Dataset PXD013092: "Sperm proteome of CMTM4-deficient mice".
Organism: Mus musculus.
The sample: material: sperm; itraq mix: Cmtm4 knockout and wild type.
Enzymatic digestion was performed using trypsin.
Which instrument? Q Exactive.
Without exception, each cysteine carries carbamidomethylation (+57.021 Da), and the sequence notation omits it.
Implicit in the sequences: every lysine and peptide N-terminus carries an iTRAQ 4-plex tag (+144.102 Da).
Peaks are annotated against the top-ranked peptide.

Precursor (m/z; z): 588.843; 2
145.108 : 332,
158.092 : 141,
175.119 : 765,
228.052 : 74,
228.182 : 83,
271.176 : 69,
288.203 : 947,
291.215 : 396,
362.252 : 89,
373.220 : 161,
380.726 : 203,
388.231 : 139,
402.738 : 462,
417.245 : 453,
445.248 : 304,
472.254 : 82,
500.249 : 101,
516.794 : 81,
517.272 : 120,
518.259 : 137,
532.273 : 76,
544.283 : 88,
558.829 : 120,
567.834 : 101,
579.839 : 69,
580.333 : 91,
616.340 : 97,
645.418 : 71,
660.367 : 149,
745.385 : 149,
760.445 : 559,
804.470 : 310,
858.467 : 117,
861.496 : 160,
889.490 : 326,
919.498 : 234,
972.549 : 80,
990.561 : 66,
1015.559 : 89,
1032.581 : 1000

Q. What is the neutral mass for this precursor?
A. It comes to 1175.671 Da, via (m/z − 1.00728) × 2.

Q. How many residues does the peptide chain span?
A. Number of residues: 7.

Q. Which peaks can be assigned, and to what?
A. {"288.203": "y2", "175.119": "y1", "760.445": "b4", "402.738": "y5++", "417.245": "y3", "145.108": "whole tag", "889.490": "b5", "804.470": "y5", "445.248": "b5++", "919.498": "y6", "380.726": "b4++", "373.220": "b2", "861.496": "a5", "158.092": "y1-NH3", "388.231": "internal DK", "517.272": "internal KDE", "580.333": "precursor-NH3++", "532.273": "y4", "645.418": "b3", "271.176": "y2-NH3", "579.839": "precursor-H2O++"}

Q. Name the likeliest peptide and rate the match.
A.
1. LDKDEIR (prob. 0.99)

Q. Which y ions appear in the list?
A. y1, y2, y3, y4, y5 and y6.